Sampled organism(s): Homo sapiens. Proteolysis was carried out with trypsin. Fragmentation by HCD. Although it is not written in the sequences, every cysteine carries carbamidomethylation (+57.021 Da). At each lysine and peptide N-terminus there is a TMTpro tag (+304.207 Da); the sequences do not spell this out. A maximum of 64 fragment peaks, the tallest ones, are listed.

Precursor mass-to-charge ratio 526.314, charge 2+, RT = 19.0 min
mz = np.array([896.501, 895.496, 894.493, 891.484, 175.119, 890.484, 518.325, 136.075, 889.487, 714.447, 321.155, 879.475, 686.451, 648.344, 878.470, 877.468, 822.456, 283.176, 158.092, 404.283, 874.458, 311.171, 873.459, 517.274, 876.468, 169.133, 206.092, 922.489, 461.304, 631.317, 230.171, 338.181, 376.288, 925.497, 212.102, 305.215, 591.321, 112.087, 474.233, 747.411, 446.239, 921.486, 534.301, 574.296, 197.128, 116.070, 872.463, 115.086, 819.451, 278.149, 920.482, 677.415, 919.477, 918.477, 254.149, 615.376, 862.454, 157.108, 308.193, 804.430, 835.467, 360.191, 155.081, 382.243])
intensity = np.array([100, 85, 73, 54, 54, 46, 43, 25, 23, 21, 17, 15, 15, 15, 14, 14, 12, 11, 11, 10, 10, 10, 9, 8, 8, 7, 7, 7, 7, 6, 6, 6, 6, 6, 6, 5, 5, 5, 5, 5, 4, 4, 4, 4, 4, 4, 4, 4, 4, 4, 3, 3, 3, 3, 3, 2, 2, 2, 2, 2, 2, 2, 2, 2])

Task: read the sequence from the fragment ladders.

The precursor at m/z 526.314, charge 2+, has a neutral mass of 1050.613 Da.

Take water plus a proton (19.018) as the start and read the y series from the C-terminus:
y1 175.119: +156.101 = R
y2 338.181: +163.062 = Y
y4 534.301: +196.120 = a gap that may be P + V (this step gives no order)
y5 591.321: +57.020 = G
y6 648.344: +57.023 = G
Final y -> MH+: 403.28 = V with the terminal +304.21

b series, reading in from the N-terminus, initial value a proton (1.007):
b1 404.283: +403.276 = V with the terminal +304.21
b2 461.304: +57.021 = G
b3 518.325: +57.021 = G
b4 615.376: +97.051 = P
b5 714.447: +99.071 = V
From: last b ion; to: whole peptide (MH+ - H2O); difference: 319.16 = a gap that may be R + Y (this step gives no order)

VGGPVYR matches; calculated mass 1050.615 Da.

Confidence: 99%
Fragment matches: immonium R-NH3 at 112.087 | immonium Y at 136.075 | y1-H2O at 157.108 | y1-NH3 at 158.092 | y1 at 175.119 | int(GGP) at 212.102 | int(GPV) at 254.149 | whole tag at 305.215 | int(GGPV) at 311.171 | y2-NH3 at 321.155 | y2 at 338.181 | int(PVY) at 360.191 | a1 at 376.288 | b1 at 404.283 | b2 at 461.304 | y4-NH3 at 517.274 | b3 at 518.325 | y4 at 534.301 | y5-NH3 at 574.296 | y5 at 591.321 | b4 at 615.376 | y6-NH3 at 631.317 | y6 at 648.344 | a5 at 686.451 | b5 at 714.447